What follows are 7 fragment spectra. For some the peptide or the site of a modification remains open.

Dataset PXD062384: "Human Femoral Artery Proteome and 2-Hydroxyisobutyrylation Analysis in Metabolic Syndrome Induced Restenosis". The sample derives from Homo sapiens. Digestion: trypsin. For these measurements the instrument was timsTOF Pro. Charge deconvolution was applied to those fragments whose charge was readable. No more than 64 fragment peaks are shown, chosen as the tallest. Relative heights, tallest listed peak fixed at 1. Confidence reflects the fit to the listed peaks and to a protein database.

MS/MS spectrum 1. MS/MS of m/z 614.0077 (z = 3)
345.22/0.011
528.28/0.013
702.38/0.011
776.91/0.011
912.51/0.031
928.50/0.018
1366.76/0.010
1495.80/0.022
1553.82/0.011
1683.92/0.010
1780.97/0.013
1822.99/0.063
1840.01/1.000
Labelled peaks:
m/z 345.22: y3 +GLR
m/z 702.38: y6 +VEE
m/z 912.51: y8 +PL
m/z 1683.92: y14
m/z 528.28: b4
m/z 928.50: b7 +MLR
m/z 1366.76: b11
m/z 1495.80: b12 +E
m/z 776.91: b13++ +G
m/z 1553.82: y13-NH3
m/z 1840.01: precursor
Potential peptides: {"RLEEMLRPLVEEGLR": "90%"}
Mods: none
Molecular formula: C79H138N24O24S
Error: -1.3 ppm
Share of listed intensity explained: 94%
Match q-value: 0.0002
Residues the ladder does not order: L2-E4, M5-R7, P8-L9, V10-E11, L14-R15

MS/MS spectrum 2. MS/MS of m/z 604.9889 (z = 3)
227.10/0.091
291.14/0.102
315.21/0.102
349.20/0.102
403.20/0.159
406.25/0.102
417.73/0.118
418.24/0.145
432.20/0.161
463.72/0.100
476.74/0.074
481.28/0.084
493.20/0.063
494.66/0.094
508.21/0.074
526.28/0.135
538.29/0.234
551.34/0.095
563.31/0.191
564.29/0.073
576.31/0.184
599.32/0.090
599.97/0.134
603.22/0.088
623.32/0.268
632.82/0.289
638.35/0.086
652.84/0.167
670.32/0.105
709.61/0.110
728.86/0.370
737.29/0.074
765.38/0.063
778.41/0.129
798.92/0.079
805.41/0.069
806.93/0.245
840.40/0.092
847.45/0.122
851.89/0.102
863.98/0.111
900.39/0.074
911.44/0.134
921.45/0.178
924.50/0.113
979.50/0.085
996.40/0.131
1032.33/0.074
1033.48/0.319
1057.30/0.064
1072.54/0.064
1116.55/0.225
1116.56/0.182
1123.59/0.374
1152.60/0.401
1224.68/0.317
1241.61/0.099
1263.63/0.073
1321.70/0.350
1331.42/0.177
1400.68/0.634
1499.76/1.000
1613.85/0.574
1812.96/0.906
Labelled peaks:
m/z 979.50: y10
m/z 1116.56: y11 +H
m/z 1263.63: y12 +F
m/z 1400.68: y13 +H
m/z 1499.76: y14 +V
m/z 806.93: y15++ +I
m/z 538.29: y15+++
m/z 349.20: b6++
m/z 417.73: b7++ +H
m/z 1152.60: b11
m/z 847.45: y8-H2O
m/z 623.32: y12-H2O++
m/z 652.84: b13-H2O++
m/z 599.32: precursor-NH3+++
m/z 1812.96: precursor
Potential peptides: {"SLIVHFHGGGFVAQTSR": "90%"}
Mods: none
Molecular formula: C82H125N25O22
Error: +1.0 ppm
Share of listed intensity explained: 39%
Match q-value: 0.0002
Residues the ladder does not order: S1-L2, G8-F11, V12-R17

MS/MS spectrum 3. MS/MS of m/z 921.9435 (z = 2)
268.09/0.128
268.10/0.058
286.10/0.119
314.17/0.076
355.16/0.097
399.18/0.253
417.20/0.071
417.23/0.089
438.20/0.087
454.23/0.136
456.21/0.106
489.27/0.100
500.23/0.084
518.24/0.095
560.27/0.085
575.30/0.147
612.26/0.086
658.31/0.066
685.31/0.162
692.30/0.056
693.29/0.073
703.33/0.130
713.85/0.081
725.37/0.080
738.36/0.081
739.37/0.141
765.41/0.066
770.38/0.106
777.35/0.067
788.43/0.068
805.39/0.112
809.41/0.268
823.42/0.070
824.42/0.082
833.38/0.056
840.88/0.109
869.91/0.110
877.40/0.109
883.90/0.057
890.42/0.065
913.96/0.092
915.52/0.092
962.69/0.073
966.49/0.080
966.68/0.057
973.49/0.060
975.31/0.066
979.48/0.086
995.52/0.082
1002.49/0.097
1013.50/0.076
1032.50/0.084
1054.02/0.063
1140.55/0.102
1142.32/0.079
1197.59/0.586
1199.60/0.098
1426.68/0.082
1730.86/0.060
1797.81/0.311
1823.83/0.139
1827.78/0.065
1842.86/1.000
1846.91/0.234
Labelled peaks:
m/z 575.30: y5
m/z 738.36: y6 +Y
m/z 809.41: y7 +A
m/z 1140.55: y10 +PSF
m/z 1197.59: y11 +G
m/z 1426.68: y13 +TQ
m/z 713.85: y13++
m/z 770.38: y14++ +I
m/z 417.20: b4
m/z 518.24: b5 +T
m/z 703.33: b7 +QG
m/z 805.39: y15-NH3++
m/z 286.10: b3-H2O
m/z 399.18: b4-H2O
m/z 500.23: b5-H2O
m/z 685.31: b7-H2O
Potential peptides: {"DTSITQGPSFAYGELEK": "99%"}
Mods: none
Molecular formula: C81H123N19O30
Error: +2.2 ppm
Share of listed intensity explained: 32%
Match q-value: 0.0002
Residues the ladder does not order: D1-S3, P8-F10, G13-K17

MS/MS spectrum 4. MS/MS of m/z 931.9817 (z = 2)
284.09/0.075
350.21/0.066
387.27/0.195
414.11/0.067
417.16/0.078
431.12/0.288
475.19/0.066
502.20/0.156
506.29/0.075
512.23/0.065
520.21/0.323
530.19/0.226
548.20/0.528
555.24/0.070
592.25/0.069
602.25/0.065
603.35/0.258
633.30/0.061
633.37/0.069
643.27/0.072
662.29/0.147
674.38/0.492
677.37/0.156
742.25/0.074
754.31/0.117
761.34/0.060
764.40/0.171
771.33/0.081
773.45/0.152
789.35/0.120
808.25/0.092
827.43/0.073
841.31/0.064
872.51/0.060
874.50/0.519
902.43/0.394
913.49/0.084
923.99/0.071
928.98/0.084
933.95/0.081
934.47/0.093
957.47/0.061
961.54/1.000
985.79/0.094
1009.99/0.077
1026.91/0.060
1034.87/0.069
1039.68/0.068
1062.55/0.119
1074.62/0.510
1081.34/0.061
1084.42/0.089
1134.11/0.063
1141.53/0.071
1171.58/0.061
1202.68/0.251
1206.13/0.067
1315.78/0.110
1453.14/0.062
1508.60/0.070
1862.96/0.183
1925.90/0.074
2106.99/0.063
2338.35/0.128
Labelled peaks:
m/z 387.27: y3 +LVR
m/z 603.35: y5 +SE
m/z 674.38: y6 +A
m/z 773.45: y7 +V
m/z 874.50: y8 +T
m/z 961.54: y9 +S
m/z 1074.62: y10 +L
m/z 1202.68: y11 +Q
m/z 1315.78: y12 +L
m/z 548.20: b5
m/z 789.35: b7 +LQ
m/z 902.43: b8 +L
m/z 431.12: b4-H2O
m/z 530.19: b5-H2O
m/z 643.27: b6-H2O
m/z 771.33: b7-H2O
m/z 1171.58: b11-H2O
m/z 520.21: a5
m/z 1862.96: precursor
m/z 417.16: internal-DDSV
Potential peptides: {"MDDSVLQLSTVASELVR": "99%"}
Mods: none
Molecular formula: C78H135N21O29S
Error: +1.8 ppm
Share of listed intensity explained: 62%
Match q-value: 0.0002
Residues the ladder does not order: M1-V5, S13-E14, L15-R17

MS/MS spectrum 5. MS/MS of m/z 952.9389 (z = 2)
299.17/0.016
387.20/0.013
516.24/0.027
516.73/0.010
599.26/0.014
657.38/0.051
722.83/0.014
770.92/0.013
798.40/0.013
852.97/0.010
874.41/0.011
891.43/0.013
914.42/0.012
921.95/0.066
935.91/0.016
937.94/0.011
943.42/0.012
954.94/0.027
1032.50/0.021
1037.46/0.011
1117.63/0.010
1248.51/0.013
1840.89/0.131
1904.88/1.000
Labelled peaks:
m/z 657.38: y6
m/z 516.24: y10++
m/z 874.41: b8
m/z 1248.51: b12
m/z 387.20: y4-NH3
m/z 1904.88: precursor
Potential peptides: {"VLQGM[Oxidation]VDDGSDDRPAGTR": "60%"}

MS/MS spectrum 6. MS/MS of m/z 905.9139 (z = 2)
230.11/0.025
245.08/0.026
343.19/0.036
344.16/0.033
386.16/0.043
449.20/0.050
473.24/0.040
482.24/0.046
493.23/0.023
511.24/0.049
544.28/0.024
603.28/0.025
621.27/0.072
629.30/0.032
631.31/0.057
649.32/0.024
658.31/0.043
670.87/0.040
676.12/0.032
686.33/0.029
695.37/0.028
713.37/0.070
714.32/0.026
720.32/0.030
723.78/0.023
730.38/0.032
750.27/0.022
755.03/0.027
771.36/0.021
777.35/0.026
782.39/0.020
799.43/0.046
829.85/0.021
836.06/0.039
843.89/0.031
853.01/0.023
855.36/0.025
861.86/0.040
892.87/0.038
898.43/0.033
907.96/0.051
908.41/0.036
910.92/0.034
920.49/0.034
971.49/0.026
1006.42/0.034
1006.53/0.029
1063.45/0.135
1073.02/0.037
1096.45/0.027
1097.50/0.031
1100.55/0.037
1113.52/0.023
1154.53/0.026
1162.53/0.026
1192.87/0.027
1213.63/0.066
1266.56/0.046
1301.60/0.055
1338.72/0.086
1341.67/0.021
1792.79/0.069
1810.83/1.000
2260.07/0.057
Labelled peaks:
m/z 621.27: y5
m/z 1097.50: y9
m/z 1154.53: y10 +G
m/z 1301.60: y11 +F
m/z 714.32: b7
m/z 861.86: y15-NH3++
Potential peptides: {"AAETHFGFETVSEEEK": "90%"}
Mods: none
Molecular formula: C79H115N19O30
Error: +4.2 ppm
Share of listed intensity explained: 7%
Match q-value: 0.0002
Residues the ladder does not order: A1-H5, F8-V11, S12-K16

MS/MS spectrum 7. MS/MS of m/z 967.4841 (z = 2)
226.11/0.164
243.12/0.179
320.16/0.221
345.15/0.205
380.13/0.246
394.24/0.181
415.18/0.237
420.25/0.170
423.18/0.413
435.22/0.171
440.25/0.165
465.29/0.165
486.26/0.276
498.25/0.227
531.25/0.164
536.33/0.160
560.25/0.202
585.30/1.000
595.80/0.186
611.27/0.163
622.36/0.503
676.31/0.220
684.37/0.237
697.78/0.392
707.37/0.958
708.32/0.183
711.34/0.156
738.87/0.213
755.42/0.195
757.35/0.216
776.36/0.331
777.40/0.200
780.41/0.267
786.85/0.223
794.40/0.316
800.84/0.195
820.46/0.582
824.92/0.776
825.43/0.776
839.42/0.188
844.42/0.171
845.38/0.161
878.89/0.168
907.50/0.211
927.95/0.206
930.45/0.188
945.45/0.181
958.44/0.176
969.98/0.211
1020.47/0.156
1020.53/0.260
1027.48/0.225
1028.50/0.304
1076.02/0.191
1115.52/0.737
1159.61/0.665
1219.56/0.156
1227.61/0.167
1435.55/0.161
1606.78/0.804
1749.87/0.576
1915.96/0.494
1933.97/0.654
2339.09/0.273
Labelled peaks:
m/z 585.30: y5
m/z 684.37: y6 +V
m/z 930.45: y8 +DM
m/z 1027.48: y9 +P
m/z 1227.61: y11 +LS
m/z 824.92: y15++
m/z 707.37: b7
m/z 820.46: b8 +L
m/z 907.50: b9 +S
m/z 1933.97: precursor
m/z 622.36: internal-PPQVLS
Potential peptides: {"GIDPPQVLSPDMVPPSER": "90%"}
Mods: none
Molecular formula: C84H136N22O28S
Error: -4.1 ppm
Share of listed intensity explained: 28%
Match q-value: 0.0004
Residues the ladder does not order: G1-D3, P4-V7, D11-M12, P14-R18